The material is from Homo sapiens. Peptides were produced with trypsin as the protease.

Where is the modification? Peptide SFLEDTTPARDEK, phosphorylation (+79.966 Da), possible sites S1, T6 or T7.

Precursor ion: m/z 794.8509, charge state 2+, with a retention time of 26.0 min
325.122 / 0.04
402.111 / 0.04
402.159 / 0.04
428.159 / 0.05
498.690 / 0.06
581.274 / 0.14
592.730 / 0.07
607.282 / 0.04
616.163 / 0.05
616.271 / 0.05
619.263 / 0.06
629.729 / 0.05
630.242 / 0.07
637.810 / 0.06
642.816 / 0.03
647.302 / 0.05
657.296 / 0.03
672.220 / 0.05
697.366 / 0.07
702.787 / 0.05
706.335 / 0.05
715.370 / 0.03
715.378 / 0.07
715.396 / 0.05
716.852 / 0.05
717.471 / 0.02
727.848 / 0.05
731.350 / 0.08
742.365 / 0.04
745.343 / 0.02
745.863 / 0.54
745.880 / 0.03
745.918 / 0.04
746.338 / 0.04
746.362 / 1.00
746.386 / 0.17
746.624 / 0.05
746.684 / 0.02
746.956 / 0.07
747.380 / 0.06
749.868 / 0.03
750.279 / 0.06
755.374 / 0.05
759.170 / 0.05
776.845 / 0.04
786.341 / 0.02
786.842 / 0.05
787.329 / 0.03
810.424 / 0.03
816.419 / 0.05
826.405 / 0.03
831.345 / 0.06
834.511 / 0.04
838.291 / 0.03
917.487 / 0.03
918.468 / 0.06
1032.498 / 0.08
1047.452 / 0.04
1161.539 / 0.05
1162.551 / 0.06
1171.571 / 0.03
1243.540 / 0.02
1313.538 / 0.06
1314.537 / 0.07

The assignment to S1 agrees with y10²⁺ at 581.274, y11²⁺ at 637.810 and y9 at 1032.498, while the assignment to T6 does not. S1 accounts for y10²⁺ at 581.274, y11²⁺ at 637.810 and y9 at 1032.498, which T7 cannot do. The modification is on S1: S[Phospho]FLEDTTPARDEK.

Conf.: 0.99
Matched peaks:
- y6, 715.370
- y7, 816.419
- y9, 1032.498
- y10, 1161.539
- y10²⁺, 581.274
- y11²⁺, 637.810
- b3, 428.159
- b5, 672.220
- b11, 1313.538
- y6-H2O, 697.366
- p-H3PO4²⁺, 745.863
- p-NH3²⁺, 786.341
- y10 iso1, 1162.551
- b11 iso1, 1314.537